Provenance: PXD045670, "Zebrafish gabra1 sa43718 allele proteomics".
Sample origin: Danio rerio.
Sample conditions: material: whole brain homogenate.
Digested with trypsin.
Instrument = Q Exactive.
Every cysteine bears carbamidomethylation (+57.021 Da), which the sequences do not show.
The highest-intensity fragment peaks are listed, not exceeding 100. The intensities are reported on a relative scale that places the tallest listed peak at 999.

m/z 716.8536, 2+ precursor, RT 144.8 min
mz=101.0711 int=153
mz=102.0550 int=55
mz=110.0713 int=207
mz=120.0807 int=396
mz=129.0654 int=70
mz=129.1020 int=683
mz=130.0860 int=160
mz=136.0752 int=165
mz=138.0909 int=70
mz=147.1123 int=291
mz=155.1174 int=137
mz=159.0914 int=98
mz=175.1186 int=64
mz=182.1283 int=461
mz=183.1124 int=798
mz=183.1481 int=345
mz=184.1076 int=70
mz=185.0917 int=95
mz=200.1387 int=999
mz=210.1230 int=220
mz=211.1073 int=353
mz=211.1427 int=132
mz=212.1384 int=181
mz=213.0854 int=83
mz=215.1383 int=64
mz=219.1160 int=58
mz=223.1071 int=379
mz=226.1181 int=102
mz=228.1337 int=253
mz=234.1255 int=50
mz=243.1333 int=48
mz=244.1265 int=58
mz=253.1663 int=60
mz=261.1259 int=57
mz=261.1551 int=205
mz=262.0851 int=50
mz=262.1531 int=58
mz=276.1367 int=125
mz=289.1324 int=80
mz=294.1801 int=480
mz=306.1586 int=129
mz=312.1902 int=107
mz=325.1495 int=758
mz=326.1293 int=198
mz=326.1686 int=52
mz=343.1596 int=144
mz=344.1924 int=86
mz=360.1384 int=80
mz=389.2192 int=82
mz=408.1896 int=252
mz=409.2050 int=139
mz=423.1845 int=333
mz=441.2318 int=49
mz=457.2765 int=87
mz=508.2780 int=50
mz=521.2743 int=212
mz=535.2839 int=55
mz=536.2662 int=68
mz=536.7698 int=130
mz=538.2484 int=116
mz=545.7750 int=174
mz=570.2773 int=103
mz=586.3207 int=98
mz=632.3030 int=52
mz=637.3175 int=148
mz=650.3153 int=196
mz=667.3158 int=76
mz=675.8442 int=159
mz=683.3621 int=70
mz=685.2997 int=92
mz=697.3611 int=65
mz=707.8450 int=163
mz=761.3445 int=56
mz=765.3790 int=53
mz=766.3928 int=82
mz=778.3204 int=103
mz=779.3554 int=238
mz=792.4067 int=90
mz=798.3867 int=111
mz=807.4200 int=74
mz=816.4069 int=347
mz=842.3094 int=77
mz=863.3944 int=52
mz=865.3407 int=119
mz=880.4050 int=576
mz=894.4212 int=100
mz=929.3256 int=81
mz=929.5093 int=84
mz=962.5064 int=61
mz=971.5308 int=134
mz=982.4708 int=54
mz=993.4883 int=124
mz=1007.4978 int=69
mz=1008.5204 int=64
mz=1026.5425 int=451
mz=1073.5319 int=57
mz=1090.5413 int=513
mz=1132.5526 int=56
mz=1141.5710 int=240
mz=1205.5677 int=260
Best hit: QVDPLTEELM(+15.99)NK
Certainty: confident, 99%
Modifications: oxidation on M10
Formula: C60H101N15O23S
Error: +0.8 ppm
Explained intensity: 62%
Backbone bonds with an ion: 10 of 11
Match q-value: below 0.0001
Residues whose order the peaks leave open: Q1-V2
Annotation:
* 200.1387 = a_2
* 325.1495 = b_3-H2O
* 129.1020 = y_1-H2O
* 880.4050 = y_7
* 1090.5413 = y_9
* 1026.5425 = y_9-CH4SO
* 211.1073 = b_2-NH3
* 816.4069 = y_7-CH4SO
* 183.1481 = internal PL-CO
* 423.1845 = b_4-NH3
* 147.1123 = y_1
* 1205.5677 = y_10
* 228.1337 = b_2
* 408.1896 = y_3
* 1141.5710 = y_10-CH4SO
* 779.3554 = y_6
* 210.1230 = b_2-H2O
* 521.2743 = y_4
* 261.1551 = y_2
* 650.3153 = y_5
* 545.7750 = y_9++
* 707.8450 = precursor-H2O++
* 130.0860 = y_1-NH3
* 101.0711 = a_1
* 637.3175 = b_6-NH3
* 343.1596 = b_3
* 211.1427 = internal PL
* 536.7698 = y_9-H2O++
* 993.4883 = y_8
* 312.1902 = internal PLT
* 570.2773 = internal PLTEE
* 894.4212 = b_8-H2O
* 586.3207 = y_5-CH4SO
* 185.0917 = internal DP-CO
* 457.2765 = y_4-CH4SO
* 344.1924 = y_3-CH4SO
* 213.0854 = internal DP
* 360.1384 = internal TEE
* 683.3621 = internal PLTEEL
* 1007.4978 = b_9-H2O
* 536.2662 = b_5-NH3
* 215.1383 = internal LT
* 244.1265 = y_2-NH3
* 261.1259 = internal LM(+15.99)
* 761.3445 = y_6-H2O
* 102.0550 = Imm-E
* 535.2839 = b_5-H2O
* 765.3790 = b_7-H2O
* 326.1686 = internal DPL
* 632.3030 = y_5-H2O
* 262.0851 = internal M(+15.99)N
* 441.2318 = internal PLTE
* 243.1333 = internal EL
Looks chimeric with: M(+15.99)KLEADLHNM(+15.99)QGLVEDFK [z=3] - b_2 276.1367, y_2 294.1801, b_3 389.2192, y_3 409.2050, y_4 538.2484, y_7 807.4200